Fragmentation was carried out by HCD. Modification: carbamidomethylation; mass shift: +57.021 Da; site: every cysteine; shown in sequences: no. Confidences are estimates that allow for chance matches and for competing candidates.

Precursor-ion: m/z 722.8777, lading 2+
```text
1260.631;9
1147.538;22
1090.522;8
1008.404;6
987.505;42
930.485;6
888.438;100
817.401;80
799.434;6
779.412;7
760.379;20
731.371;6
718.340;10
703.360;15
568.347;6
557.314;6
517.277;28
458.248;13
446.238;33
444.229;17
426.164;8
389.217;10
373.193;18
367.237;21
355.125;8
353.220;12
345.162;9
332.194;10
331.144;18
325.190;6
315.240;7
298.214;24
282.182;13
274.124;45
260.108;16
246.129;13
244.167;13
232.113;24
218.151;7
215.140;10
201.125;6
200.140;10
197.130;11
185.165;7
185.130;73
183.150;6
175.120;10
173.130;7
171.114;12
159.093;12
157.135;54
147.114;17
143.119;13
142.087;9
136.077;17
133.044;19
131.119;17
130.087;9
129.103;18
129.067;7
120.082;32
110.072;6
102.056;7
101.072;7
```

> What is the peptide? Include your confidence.
AILCVAGGWAGGNAK
Certainty: 0.99

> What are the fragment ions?
147.11: y1, 218.15: y2, 332.19: y3, 389.22: y4, 446.24: y5, 517.28: y6, 703.36: y7, 760.38: y8, 817.40: y9, 888.44: y10, 987.51: y11, 1147.54: y12, 1260.63: y13, 185.13: b2, 298.21: b3, 458.25: b4, 557.31: b5, 129.10: y1-H2O, 130.09: y1-NH3, 200.14: y2-H2O, 201.13: y2-NH3, 157.14: a2, 101.07: AG-CO internal, 129.07: AG internal, 143.12: VA-CO internal, 171.11: VA internal, 232.11: CV-CO internal, 246.13: LC-CO internal, 260.11: CV internal, 274.12: LC internal, 331.14: CVA internal, 373.19: LCV internal, 444.23: LCVA internal, 133.04: immonium C(cam), 159.09: immonium W

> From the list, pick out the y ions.
y1, y2, y3, y4, y5, y6, y7, y8, y9, y10, y11, y12 and y13.